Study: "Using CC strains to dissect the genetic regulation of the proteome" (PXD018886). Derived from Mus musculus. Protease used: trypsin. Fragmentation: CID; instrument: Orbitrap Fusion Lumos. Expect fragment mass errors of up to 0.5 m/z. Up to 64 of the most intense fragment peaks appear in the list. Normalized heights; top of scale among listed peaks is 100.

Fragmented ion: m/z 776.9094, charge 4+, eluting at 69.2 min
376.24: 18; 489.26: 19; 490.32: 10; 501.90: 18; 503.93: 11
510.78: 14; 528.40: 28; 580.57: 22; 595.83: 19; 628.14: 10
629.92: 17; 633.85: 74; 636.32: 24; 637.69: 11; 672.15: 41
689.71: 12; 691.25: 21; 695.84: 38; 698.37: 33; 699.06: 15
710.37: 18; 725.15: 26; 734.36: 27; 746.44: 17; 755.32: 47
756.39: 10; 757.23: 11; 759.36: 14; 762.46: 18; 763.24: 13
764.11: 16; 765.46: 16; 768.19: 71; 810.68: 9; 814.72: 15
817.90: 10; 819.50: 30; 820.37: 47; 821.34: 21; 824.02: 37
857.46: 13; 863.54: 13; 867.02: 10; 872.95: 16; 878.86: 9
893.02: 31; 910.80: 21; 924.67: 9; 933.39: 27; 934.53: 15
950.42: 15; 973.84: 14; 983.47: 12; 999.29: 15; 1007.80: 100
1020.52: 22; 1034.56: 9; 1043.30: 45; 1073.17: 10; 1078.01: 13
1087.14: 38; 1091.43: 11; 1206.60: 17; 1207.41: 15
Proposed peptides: {"(+229.16)-QGLYELSAN(+0.98)NFELHVSQGNHFIK(+229.16)": "leaning, 65%", "(+229.16)-QGLYELSANN(+0.98)FELHVSQGNHFIK(+229.16)": "doubtful, 35%"}
Localization is not certain.
From protein: Thioredoxin domain-containing protein 5 (Txndc5, Q91W90)
Residues: 175-197
Observed mass: 3103.608 Da
Ion assignments for the leading candidate: 376.24 y1; 489.26 y2; 629.92 y9^2; 633.85 y14^3; 636.32 y3; 672.15 y15^3; 691.25 b4; 695.84 y16^3; 698.37 y10^2; 734.36 b11^2; 755.32 y11^2 or y4-H2O; 819.50 y12^2; 820.37 b5; 821.34 b5+i; 824.02 b20^3; 893.02 y13^2; 933.39 b6; 934.53 b6+i; 950.42 y14^2; 1007.80 y15^2; 1020.52 b7; 1043.30 y16^2; 1091.43 b8; 1206.60 b9; 1207.41 b9+i